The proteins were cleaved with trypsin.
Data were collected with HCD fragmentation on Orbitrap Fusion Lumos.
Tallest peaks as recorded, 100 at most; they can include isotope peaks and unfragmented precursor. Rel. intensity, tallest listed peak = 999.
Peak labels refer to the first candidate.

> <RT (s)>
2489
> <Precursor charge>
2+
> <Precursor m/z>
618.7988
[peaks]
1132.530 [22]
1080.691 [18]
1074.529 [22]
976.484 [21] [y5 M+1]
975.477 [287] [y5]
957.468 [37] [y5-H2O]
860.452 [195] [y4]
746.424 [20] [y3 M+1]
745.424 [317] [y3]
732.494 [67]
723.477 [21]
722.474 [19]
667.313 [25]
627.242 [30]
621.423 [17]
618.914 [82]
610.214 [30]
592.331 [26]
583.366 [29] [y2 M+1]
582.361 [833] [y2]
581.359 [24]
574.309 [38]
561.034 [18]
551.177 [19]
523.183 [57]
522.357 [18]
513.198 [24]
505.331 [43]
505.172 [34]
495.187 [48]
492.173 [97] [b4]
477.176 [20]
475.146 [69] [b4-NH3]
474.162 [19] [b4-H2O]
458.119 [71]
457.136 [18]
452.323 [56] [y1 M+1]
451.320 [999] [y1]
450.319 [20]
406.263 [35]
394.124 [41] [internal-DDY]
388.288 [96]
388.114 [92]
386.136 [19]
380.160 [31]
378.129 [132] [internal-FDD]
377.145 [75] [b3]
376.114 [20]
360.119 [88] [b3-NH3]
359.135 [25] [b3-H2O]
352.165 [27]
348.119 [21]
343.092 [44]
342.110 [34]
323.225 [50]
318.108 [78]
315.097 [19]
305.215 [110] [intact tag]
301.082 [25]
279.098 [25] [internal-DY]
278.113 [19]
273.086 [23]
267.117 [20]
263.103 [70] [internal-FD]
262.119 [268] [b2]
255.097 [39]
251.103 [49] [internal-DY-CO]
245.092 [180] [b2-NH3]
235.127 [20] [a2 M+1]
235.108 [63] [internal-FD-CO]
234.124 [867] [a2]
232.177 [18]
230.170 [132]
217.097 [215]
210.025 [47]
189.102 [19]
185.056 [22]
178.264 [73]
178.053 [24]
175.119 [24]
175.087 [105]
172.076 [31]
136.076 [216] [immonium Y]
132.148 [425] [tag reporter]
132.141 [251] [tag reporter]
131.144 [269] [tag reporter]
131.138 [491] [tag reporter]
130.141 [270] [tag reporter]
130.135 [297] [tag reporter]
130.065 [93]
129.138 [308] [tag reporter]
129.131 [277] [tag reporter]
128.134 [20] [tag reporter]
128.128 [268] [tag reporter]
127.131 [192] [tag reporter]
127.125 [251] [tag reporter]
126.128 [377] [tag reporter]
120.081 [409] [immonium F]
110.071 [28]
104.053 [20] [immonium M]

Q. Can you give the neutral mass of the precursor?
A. Neutral mass = 2 × (m/z − 1.00728) = 1235.583 Da.

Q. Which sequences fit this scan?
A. NFDDYMK[TMTpro]
Certainty: good, 95%
Alternatives: none

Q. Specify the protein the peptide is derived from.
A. Fatty acid-binding protein, heart (Fabp3, P11404), residues 16 to 22 (shared; other genes: 1).

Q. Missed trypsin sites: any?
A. There are none.

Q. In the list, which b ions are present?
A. b2, b3 and b4.